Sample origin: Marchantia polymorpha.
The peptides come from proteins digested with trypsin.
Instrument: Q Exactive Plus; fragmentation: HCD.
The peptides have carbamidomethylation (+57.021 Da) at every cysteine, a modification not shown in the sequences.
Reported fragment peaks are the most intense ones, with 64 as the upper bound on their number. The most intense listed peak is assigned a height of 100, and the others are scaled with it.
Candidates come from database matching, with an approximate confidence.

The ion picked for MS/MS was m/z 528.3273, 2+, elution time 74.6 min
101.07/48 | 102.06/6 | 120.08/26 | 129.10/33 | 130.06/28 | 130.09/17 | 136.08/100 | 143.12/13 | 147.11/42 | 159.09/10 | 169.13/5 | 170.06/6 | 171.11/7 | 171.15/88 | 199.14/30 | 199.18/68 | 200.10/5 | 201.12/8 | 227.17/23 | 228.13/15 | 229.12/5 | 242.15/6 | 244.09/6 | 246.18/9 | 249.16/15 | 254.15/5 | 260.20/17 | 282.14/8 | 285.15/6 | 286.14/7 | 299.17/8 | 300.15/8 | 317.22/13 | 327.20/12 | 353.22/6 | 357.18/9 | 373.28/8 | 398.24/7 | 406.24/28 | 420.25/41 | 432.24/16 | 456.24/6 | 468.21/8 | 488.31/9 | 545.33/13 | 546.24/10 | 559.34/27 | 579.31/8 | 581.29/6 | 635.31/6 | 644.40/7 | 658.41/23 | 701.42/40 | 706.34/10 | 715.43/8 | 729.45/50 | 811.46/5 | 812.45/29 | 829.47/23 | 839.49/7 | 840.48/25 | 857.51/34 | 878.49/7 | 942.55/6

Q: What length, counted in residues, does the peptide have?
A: Residues: 10.

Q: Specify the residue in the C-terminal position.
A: Residue: lysine (K).

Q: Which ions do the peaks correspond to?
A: 147.11 is y1, 260.20 is y2, 373.28 is y3, 488.31 is y4, 559.34 is y5, 658.41 is y6, 729.45 is y7, 857.51 is y8, 199.14 is b2, 327.20 is b3, 398.24 is b4, 129.10 is y1-H2O, 130.09 is y1-NH3, 839.49 is y8-H2O, 840.48 is y8-NH3, 420.25 is y8-H2O(2+), 171.15 is a2, 242.15 is internal AVA, 286.14 is internal VAD, 299.17 is internal VQA, 300.15 is internal ADI, 357.18 is internal AVAD, 101.07 is immonium Q

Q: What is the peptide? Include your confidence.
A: VVQAVADILK
Match confidence: 99%

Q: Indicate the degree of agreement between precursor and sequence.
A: The error is +1.3 ppm relative to the theoretical m/z of 528.3266.

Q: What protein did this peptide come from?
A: DnaJ homologue subfamily C GRV2/DNAJC13 N-terminal domain-containing protein (AXG93_857s1430, A0A176WCD4), residues 393 to 402; number of other genes with the same peptide: 1.